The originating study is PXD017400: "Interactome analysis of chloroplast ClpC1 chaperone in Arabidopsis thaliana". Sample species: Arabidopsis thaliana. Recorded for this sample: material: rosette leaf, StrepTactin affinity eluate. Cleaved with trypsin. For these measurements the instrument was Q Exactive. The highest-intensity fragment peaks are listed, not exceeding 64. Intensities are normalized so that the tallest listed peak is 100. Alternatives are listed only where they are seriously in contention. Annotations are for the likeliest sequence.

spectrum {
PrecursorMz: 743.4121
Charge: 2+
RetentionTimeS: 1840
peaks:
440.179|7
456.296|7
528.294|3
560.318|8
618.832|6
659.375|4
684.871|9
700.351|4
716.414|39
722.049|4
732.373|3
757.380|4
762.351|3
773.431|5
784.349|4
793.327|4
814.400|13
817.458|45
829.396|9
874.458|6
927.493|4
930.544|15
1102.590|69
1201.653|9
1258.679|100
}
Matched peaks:
ion	m/z
y4	456.296
y6	716.414
y7	817.458
y8	930.544
y9	1102.590
y10	1201.653
y11	1258.679
y12-H2O++	684.871
Interpretation: VQGVD[Carbamidomethyl]ITPYPIAR
Confidence: 90%
Mods: carbamidomethylation on D5 | Chemical formula: C67H108N18O20 | Theoretical neutral mass: 1484.7987 Da | Precursor neutral mass: 1484.810 Da